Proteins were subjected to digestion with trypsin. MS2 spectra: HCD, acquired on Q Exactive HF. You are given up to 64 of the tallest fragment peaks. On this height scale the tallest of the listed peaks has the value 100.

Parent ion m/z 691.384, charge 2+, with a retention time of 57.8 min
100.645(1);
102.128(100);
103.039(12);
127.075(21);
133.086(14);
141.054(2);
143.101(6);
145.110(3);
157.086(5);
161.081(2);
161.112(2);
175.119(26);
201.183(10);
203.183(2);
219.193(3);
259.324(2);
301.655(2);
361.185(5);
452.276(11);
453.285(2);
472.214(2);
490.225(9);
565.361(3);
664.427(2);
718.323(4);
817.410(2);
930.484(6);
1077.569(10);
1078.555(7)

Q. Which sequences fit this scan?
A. (itraq8)-FLVLDEADR
Confidence in the match: fairly high, 95%

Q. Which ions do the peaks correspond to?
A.
y1 175.119
y3 361.185
b1 452.276
y4-H2O 472.214
y4 490.225
b2 565.361
b3 664.427
y6 718.323
y7 817.410
y8 930.484

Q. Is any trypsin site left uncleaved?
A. None.

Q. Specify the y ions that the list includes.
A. y1, y3, y4, y6, y7 and y8.

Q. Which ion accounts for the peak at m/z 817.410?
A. It is y7 at m/z 817.410: the last 7 residues (VLDEADR), charge 1+.

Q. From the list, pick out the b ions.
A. b1, b2 and b3.